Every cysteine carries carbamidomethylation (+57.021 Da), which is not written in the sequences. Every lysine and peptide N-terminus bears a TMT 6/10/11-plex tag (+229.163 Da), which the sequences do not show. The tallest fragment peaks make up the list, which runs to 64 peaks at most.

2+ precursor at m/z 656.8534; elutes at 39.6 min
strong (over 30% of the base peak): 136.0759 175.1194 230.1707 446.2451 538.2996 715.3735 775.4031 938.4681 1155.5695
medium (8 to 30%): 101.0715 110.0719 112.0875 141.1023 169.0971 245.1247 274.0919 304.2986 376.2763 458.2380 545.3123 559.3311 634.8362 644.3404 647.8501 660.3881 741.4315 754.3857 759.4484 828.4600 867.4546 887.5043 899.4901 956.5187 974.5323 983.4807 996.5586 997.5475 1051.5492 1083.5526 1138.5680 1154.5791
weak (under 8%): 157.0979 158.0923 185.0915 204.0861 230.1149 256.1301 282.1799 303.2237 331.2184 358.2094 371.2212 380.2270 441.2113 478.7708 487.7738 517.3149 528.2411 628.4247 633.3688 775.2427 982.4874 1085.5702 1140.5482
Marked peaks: 112.0875 [immonium R-NH3], 136.0759 [immonium Y], 158.0923 [y1-NH3], 175.1194 [y1], 230.1707 [intact tag], 245.1247 [y2-NH3], 303.2237 [a1], 331.2184 [b1], 358.2094 [y3-NH3], 446.2451 [b2], 538.2996 [y4], 559.3311 [b3], 647.8501 [prec-H2O^2+], 775.4031 [b5], 867.4546 [y7], 938.4681 [b6], 982.4874 [y8], 1051.5492 [b7]
Proposed peptides:
1. TDLTDYLSR	secure, 99%
Mods: only the fixed ones
Molecular formula: C54[13C]4H94N13[15N]O20
Bond coverage: 7 of 8
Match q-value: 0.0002
Order taken from the database: T4-D5

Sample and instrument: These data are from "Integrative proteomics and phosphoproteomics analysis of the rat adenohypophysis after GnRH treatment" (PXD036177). Species of origin: Rattus norvegicus. Recorded for this sample: material: adenohypophysis; multiplexed conditions: negative control and GnRH (gonadorelin) treated. Enzymatic digestion was performed using trypsin. Data were collected with HCD fragmentation on Q Exactive HF.